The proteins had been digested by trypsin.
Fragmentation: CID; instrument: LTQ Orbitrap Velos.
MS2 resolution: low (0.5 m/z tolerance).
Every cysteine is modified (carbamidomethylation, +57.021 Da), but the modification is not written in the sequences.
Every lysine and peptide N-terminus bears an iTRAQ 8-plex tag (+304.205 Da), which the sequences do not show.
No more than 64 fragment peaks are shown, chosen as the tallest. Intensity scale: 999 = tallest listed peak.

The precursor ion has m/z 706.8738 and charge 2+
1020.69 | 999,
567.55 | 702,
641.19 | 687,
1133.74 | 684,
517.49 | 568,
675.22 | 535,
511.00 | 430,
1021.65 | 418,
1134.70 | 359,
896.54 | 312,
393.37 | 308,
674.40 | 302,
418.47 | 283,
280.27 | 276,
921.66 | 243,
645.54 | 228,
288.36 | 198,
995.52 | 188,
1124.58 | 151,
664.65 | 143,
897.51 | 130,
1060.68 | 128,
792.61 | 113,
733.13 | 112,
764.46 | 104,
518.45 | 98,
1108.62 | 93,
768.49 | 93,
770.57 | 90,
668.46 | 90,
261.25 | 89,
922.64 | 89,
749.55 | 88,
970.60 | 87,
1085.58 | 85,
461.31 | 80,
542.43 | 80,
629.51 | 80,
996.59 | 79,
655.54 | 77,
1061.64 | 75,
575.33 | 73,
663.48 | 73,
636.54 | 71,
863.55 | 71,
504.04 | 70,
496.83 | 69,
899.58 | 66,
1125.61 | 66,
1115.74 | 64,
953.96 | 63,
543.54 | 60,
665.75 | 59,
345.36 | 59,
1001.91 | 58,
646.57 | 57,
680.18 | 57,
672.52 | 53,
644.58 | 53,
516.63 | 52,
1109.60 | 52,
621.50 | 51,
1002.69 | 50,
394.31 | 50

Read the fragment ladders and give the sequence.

Since the precursor at m/z 706.8738 has charge 2+, its neutral mass is 1411.733 Da.

With water plus a proton (19.018) as the starting point, the y ladder from the C-terminus reads:
y2 280.27: +261.25 = possibly C(+57.02) + T, or F + N, or M(+15.99) + N
y3 393.37: +113.10 = L/I
y5 621.50: +228.13 = possibly D + L/I, or E + V, or M + P, or N + N
y6 768.49: +146.99 = possibly F, or M(+15.99)
y7 896.54: +128.05 = Q
y8 995.52: +98.98 = V
Delta (MH+ - last y): 417.22 = L/I with the terminal +304.21

Start at 1.007 (a proton) and follow the b series from the N-terminus:
b1 418.47: +417.46 = L/I with the terminal +304.21
b2 517.49: +99.02 = V
b3 645.54: +128.05 = Q
b4 792.61: +147.07 = possibly F, or M(+15.99)
b5 921.66: +129.05 = E
b6 1020.69: +99.03 = V
b7 1133.74: +113.05 = L/I
From the end of the b ladder to the whole peptide (MH+, less water): 260.99 = possibly C(+57.02) + T, or F + N, or M(+15.99) + N

Combined: LVQ<gap 147.07>EVL<gap 261.25>. These steps give only the mass of each gap. L = Leu or Ile.

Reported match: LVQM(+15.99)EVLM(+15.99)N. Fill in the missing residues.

147.07 = M(+15.99) (calculated 147.035)
261.25 = M(+15.99)N (calculated 261.078)
Whole peptide: calculated 1411.736 Da, measured 1411.733.

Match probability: 0.99
Annotated peaks: 280.27 (y_2 +M(+15.99)N) | 393.37 (y_3 +L) | 621.50 (y_5 +EV) | 768.49 (y_6 +M(+15.99)) | 896.54 (y_7 +Q) | 995.52 (y_8 +V) | 418.47 (b_1 +L) | 517.49 (b_2 +V) | 645.54 (b_3 +Q) | 792.61 (b_4 +M(+15.99)) | 921.66 (b_5 +E) | 1020.69 (b_6 +V) | 1133.74 (b_7 +L) | 1115.74 (b_7-H2O) | 394.31 (y_3 iso1) | 518.45 (b_2 iso1) | 646.57 (b_3 iso1) | 897.51 (y_7 iso1) | 922.64 (b_5 iso1) | 996.59 (y_8 iso1) | 1021.65 (b_6 iso1) | 1134.70 (b_7 iso1)